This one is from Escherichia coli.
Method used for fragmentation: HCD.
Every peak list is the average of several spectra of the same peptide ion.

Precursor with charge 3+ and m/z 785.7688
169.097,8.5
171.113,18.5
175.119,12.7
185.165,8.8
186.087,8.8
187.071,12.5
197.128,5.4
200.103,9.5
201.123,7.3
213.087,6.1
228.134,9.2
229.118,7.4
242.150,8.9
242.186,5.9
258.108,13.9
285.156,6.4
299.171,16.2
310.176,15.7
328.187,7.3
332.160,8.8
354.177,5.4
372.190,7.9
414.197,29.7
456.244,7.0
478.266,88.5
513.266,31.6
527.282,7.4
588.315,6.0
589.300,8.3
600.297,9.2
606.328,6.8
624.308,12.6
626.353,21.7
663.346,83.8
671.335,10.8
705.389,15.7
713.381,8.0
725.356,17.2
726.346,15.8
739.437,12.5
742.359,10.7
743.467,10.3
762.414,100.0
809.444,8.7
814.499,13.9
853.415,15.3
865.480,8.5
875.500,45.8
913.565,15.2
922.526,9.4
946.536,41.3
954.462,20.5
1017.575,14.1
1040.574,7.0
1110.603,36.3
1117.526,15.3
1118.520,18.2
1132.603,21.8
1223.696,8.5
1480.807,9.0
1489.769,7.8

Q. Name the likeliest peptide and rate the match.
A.
* AVQDVILKN(+0.98)GALN(+0.98)AAIVGQPAYK (0.99)

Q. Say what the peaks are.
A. {"int. PA": 169.097, "b2": 171.113, "int. GQ": 186.087, "int. N(+0.98)A": 187.071, "int. LN(+0.98)-28": 201.123, "int. VQ": 228.134, "int. LN(+0.98)": 229.118, "int. GAL": 242.150, "int. LK": 242.186, "int. N(+0.98)AA": 258.108, "int. VGQ": 285.156, "b3": 299.171, "y2": 310.176, "int. DVI": 328.187, "int. PAY": 332.160, "int. GQPA": 354.177, "int. KN(+0.98)GA": 372.190, "b4": 414.197, "int. QDVI": 456.244, "y4": 478.266, "b5": 513.266, "y5-17": 589.300, "y5": 606.328, "b6": 626.353, "y6": 663.346, "b14^2": 705.389, "b7": 739.437, "y7": 762.414, "y17^2": 865.480, "y8": 875.500, "y9": 946.536, "y10": 1017.575, "y11": 1132.603, "b12": 1223.696, "b15": 1480.807}

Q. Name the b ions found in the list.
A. b2, b3, b4, b5, b6, b7, b12, b14 and b15.

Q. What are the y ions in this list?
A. y2, y4, y5, y6, y7, y8, y9, y10, y11 and y17.